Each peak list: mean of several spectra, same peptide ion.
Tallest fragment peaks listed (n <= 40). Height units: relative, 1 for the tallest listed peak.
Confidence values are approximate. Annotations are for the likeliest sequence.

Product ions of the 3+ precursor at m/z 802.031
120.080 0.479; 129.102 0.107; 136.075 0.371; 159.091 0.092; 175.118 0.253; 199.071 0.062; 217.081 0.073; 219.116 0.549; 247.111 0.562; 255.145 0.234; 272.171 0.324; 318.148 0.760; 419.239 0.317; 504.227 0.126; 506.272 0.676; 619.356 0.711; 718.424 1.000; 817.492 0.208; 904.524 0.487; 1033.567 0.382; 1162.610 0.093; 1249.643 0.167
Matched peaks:
y1 +R: 175.118
y2 +P: 272.171
y3 +F: 419.239
y4 +S: 506.272
y5 +L: 619.356
y6 +V: 718.424
y7 +V: 817.492
y8 +S: 904.524
y9 +E: 1033.567
y10 +E: 1162.610
y11 +S: 1249.643
b2 +M(ox)V: 247.111
b3 +A: 318.148
b4 +W: 504.227
y2-NH3: 255.145
a2: 219.116
int(SE-H2O): 199.071
int(SE): 217.081
Imm-F: 120.080
Imm-W: 159.091
Ranked matches: {"M(ox)VAWSSSENM(ox)SEESVVLSFPR": "99%"}
Modifications: oxidation on M1 and oxidation on M10
Chemical formula: C102H158N26O37S2
Monoisotopic mass: 2403.0723 Da
Share of listed intensity explained: 94%
Bonds covered: 14 of 20
Species: Homo sapiens

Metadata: Sample: Homo sapiens. Fragmented by HCD.